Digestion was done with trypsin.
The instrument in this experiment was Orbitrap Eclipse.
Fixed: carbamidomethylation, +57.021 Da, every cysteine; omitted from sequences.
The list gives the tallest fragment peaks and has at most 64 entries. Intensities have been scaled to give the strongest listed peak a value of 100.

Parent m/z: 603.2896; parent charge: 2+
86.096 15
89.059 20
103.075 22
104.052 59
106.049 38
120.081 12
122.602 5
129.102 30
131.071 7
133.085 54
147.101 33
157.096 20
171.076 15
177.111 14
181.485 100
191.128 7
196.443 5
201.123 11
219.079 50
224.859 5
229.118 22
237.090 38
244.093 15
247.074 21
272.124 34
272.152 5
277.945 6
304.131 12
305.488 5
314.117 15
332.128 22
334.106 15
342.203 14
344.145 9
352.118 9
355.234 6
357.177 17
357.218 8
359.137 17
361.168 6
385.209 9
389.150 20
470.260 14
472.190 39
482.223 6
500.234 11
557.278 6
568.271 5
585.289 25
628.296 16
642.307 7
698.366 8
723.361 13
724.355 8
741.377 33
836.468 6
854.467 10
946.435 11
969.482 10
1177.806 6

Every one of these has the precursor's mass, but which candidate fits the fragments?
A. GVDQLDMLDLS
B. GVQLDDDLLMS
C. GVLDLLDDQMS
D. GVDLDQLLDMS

D - GVDLDQLLDMS.

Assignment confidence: 99%
What each peak is:
86.096,immonium L/I
104.052,immonium M
106.049,y1
129.102,a2
157.096,b2
219.079,y2-H2O
237.090,y2
272.124,b3
334.106,y3-H2O
342.203,int LLD
344.145,int DLD
352.118,y3
355.234,int QLL
357.177,int LDQ
385.209,b4
470.260,int LDQL
482.223,b5-H2O
500.234,b5
628.296,b6
723.361,b7-H2O
724.355,b7-NH3
741.377,b7
854.467,b8
969.482,b9